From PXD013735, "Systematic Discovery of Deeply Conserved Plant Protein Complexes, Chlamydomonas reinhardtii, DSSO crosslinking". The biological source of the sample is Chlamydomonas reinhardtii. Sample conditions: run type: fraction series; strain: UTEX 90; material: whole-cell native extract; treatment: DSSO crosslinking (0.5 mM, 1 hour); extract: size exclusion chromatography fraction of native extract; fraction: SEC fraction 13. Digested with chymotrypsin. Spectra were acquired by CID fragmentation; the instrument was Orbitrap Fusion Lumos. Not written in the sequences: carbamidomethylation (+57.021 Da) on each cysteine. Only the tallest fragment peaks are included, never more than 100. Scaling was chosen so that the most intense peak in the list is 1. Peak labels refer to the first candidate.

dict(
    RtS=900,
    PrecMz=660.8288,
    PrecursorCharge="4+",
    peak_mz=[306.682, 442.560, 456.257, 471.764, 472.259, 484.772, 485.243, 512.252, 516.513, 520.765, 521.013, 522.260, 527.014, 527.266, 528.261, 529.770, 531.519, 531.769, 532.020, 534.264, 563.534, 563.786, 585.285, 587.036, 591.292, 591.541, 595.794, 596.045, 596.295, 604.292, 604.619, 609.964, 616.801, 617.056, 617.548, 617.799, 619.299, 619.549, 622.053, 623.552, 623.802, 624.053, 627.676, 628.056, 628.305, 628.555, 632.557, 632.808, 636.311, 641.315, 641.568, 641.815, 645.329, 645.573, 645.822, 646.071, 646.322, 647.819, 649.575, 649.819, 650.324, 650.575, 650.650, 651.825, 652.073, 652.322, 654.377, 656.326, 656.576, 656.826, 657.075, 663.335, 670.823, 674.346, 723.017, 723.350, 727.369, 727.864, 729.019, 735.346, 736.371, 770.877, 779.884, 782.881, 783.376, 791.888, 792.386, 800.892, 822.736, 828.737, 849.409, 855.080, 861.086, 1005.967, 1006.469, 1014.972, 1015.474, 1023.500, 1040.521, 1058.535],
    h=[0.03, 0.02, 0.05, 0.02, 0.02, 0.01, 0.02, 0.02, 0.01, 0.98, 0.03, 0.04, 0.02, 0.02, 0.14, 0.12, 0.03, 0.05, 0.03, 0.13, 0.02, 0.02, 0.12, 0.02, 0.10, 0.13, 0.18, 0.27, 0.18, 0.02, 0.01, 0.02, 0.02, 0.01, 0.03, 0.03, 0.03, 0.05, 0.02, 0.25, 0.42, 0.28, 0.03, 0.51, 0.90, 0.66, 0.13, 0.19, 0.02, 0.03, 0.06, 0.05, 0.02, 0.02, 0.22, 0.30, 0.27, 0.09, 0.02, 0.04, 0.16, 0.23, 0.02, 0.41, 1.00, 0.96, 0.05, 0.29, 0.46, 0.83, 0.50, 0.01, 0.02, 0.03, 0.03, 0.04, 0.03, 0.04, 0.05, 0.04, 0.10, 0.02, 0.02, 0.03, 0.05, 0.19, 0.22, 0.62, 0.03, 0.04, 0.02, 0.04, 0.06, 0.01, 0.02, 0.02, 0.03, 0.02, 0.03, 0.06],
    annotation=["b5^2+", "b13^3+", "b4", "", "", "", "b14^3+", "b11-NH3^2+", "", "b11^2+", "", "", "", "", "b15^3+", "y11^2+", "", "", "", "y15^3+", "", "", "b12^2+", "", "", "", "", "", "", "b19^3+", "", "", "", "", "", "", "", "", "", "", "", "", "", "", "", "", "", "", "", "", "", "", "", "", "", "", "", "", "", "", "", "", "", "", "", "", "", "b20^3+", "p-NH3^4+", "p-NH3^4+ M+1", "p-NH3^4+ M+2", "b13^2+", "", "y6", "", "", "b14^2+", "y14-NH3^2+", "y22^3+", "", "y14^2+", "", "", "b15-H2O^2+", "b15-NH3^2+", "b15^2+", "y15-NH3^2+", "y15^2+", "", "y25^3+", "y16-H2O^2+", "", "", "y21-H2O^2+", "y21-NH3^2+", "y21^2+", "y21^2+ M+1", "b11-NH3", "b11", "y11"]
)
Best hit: RVAERAAGGGDERQEGGGGRRGAEEL (strong)
PTMs: none
Theoretical neutral mass: 2639.2872 Da
Share of listed intensity explained: 37%
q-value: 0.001